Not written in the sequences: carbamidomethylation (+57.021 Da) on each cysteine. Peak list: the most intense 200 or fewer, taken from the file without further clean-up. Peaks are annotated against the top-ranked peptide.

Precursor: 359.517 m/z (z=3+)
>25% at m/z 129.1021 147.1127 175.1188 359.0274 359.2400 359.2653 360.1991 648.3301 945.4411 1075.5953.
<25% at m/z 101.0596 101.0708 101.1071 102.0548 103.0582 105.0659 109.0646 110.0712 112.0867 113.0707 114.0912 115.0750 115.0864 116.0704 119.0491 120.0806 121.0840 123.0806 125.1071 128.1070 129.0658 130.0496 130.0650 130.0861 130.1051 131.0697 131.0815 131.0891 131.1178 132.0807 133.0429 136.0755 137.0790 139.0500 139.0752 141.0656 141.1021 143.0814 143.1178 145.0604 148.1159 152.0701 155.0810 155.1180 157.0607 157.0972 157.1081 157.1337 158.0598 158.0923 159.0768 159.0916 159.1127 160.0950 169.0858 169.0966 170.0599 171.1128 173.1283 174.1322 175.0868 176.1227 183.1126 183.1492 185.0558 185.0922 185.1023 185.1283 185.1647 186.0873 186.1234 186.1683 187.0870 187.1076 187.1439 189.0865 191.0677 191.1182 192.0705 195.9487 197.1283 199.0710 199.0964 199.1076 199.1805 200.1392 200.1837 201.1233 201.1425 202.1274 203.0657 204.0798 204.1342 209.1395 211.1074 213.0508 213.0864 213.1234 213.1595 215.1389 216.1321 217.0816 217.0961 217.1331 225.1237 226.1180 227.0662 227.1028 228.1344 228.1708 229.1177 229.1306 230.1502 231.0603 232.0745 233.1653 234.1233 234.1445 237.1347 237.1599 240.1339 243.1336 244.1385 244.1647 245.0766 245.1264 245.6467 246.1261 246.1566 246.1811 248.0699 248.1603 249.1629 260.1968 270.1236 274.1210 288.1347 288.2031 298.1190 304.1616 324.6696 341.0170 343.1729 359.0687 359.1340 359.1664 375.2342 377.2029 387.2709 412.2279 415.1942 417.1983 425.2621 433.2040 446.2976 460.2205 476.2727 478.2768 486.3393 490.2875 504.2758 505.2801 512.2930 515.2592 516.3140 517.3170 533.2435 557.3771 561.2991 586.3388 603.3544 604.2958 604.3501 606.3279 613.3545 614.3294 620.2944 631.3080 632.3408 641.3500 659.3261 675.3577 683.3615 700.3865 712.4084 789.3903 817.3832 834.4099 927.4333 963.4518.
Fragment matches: 101.1071 = imm(K); 102.0548 = imm(E); 103.0582 = imm(E) iso1; 112.0867 = imm(R-NH3); 157.1081 = y(1)-H2O; 158.0923 = y(1)-NH3; 159.0916 = imm(W); 160.0950 = imm(W) iso1; 175.1188 = y(1); 176.1227 = y(1) iso1; 215.1389 = a(2); 225.1237 = b(2)-H2O; 243.1336 = b(2); 244.1385 = b(2) iso1; 304.1616 = y(2); 324.6696 = y(5)^2+; 415.1942 = y(3)-H2O; 433.2040 = y(3); 561.2991 = y(4); 631.3080 = y(5)-NH3; 648.3301 = y(5); 817.3832 = y(6)-NH3; 834.4099 = y(6); 945.4411 = y(7)-H2O; 963.4518 = y(7)
Peptide: IEWSKEER, 99%
Chemical formula: C47H73N13O16
Explained intensity: 19%
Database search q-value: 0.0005
Order taken from the database: none

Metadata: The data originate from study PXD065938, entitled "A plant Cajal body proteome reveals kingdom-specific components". Sample from Nicotiana benthamiana. Sample conditions: material: leaf nuclear fractions and isolated Cajal bodies; extract: fluorescence-activated sorted nuclei and particles, crosslink reversed; method: label-free, Orbitrap Exploris 480, top20 HCD; pooled peak list. Digested with trypsin. The software merged each recognised isotope cluster into one peak at charge 1.